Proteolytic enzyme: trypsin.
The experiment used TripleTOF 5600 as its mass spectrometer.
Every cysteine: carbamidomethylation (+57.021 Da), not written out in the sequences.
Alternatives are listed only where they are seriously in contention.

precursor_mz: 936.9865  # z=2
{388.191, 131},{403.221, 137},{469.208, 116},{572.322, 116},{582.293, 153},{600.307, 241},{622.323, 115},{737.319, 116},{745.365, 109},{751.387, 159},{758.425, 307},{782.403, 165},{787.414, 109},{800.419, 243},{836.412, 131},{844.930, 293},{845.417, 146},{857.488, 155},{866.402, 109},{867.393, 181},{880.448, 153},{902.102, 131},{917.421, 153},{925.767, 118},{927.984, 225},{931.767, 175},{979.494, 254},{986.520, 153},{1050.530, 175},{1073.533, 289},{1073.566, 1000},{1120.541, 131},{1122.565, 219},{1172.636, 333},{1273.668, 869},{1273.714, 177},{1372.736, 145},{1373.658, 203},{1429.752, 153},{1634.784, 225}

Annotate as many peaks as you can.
{"y3": 403.221, "y6": 758.425, "y7": 857.488, "y8": 986.520, "y9": 1073.566, "y10": 1172.636, "y11": 1273.668, "y12": 1372.736, "y13": 1429.752, "y15 2+": 787.414, "y16 2+": 844.930, "y17 2+": 880.448, "b7": 600.307, "b9": 800.419, "y16-NH3 2+": 836.412, "b7-H2O": 582.293, "b9-H2O": 782.403, "p-H2O 2+": 927.984, "y16 2+ isotope": 845.417}

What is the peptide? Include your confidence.
1. IAN(+0.98)GSGVTVSEVNQLVER, probability 98%

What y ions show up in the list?
y3, y6, y7, y8, y9, y10, y11, y12, y13, y15, y16 and y17.